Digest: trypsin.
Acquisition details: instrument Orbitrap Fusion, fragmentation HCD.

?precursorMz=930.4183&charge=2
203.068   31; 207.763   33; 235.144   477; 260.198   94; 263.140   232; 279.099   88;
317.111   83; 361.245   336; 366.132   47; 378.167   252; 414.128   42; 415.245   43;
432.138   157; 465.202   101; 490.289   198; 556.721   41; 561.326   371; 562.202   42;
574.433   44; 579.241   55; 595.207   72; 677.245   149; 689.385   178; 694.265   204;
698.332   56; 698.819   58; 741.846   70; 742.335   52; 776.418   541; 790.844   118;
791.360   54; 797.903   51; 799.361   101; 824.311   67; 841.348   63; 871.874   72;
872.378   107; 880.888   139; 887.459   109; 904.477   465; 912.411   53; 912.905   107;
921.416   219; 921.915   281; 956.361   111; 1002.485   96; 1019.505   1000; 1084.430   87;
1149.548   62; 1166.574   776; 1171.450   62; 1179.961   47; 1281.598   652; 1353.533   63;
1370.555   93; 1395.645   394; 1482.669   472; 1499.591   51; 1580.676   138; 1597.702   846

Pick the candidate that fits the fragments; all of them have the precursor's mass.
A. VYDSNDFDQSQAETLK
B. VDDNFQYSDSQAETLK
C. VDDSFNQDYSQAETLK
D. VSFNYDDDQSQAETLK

A, sequence VYDSNDFDQSQAETLK.

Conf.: 99%
Labelled peaks: 203.07 int(DS) | 235.14 a2 | 260.20 y2 | 263.14 b2 | 279.10 int(YD) | 317.11 int(DSN) | 361.25 y3 | 366.13 int(YDS) | 378.17 b3 | 432.14 int(DSND) | 465.20 b4 | 490.29 y4 | 561.33 y5 | 579.24 b5 | 677.25 b6-NH3 | 689.39 y6 | 694.27 b6 | 698.33 y12++ | 741.85 y13++ | 776.42 y7 | 790.84 y14-NH3++ | 799.36 y14++ | 824.31 b7-NH3 | 871.87 y15-H2O++ | 872.38 y15-NH3++ | 880.89 y15++ | 904.48 y8 | 921.42 prec-H2O++ | 921.92 prec-NH3++ | 956.36 b8 | 1002.49 y9-NH3 | 1019.51 y9 | 1084.43 b9 | 1149.55 y10-NH3 | 1166.57 y10 | 1171.45 b10 | 1281.60 y11 | 1353.53 b12-NH3 | 1370.56 b12 | 1395.65 y12 | 1482.67 y13 | 1499.59 b13 | 1580.68 y14-NH3 | 1597.70 y14